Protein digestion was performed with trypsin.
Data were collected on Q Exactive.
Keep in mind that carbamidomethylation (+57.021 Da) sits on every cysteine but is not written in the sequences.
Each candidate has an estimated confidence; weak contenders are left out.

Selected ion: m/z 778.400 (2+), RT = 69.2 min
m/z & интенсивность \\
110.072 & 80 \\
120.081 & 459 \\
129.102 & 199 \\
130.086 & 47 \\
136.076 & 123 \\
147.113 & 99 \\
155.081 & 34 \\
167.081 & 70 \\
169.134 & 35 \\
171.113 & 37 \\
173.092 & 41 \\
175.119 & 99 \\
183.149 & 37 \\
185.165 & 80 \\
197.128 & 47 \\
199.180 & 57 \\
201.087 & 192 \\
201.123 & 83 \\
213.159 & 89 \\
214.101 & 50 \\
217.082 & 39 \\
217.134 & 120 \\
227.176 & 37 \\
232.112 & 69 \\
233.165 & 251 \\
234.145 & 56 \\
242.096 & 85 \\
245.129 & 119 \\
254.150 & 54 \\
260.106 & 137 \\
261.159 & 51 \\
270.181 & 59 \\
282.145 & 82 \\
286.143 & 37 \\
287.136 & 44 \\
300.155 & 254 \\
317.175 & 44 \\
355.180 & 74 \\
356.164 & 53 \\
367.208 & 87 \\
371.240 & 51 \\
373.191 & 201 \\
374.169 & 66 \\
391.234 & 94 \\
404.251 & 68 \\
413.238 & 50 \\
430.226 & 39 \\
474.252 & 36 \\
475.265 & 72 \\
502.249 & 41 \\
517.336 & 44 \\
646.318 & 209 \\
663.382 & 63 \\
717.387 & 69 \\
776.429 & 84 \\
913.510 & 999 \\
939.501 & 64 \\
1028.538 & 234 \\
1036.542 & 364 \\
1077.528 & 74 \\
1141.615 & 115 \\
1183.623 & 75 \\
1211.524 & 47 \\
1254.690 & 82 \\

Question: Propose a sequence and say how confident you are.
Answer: QMLFPFESGKPFK - high

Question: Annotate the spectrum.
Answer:
120.081 imm. F
1036.542 y9
646.318 PFESGK internal
373.191 b3
129.102 y1-H2O
260.106 b2
147.113 y1
391.234 y3
242.096 b2-H2O
1183.623 y10
355.180 b3-H2O
232.112 a2
374.169 PFE internal
939.501 y8
663.382 y6
356.164 b3-NH3
130.086 y1-NH3
502.249 b4-H2O

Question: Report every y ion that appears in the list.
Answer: y1, y3, y6, y8, y9 and y10.

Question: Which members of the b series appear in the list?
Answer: b2 and b3.

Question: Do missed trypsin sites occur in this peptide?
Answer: Missed cleavages: none.